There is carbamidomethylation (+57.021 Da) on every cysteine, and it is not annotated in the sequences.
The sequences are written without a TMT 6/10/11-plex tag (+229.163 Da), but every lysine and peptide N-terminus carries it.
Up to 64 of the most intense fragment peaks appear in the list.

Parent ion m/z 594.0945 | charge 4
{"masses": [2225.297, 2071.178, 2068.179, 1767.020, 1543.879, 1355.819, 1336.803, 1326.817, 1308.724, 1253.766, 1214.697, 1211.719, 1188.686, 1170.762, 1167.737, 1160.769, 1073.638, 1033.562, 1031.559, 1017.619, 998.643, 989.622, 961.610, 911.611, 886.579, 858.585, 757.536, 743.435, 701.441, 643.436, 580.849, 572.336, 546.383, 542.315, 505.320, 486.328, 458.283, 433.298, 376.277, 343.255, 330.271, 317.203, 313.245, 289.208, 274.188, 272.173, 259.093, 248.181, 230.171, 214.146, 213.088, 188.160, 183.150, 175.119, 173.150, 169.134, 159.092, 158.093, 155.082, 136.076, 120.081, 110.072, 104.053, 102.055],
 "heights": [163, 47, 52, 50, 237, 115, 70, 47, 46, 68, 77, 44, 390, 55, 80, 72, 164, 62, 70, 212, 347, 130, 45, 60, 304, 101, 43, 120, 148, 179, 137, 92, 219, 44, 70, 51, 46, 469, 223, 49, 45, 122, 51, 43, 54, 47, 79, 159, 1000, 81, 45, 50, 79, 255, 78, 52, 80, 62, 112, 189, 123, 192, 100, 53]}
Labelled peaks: immonium M (104.053); whole tag (230.171); a1 (289.208); b1 (317.203); y1 (376.277); y2 (433.298); b3 (542.315); y3 (546.383); y4 (643.436); b10^2 (743.435); b5 (998.643); b8 (1253.766); b9-18 (1336.803)
Proposed sequence: SPQVKPASTMGMGPLGK
Reliability: very high
Mods: only the fixed ones
Formula: C96[13C]12H184N23[15N]3O28S2
Mass error: -1.7 ppm
Bond coverage: 9 of 16
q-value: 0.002
Species: Homo sapiens
Measured neutral mass: 2372.349 Da
Order not shown by the fragments: P2-Q3, V4-K5, P6-S8, T9-M10, G11-G13

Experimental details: Biological source: Homo sapiens. Recorded for this sample: strain: iPSC line with NKX2-1 GFP and SFTPC tdTomato reporters; material: iPSC-derived alveolar epithelial type 2 cells; genotype: doxycycline-inducible KRAS G12D in AAVS1; extract: whole proteome; tmt mix: doxycycline vs vehicle. The digest was prepared with trypsin. The instrument in this experiment was Q Exactive HF-X. Processing: isotope clusters collapsed and converted to charge 1; other peaks left as measured.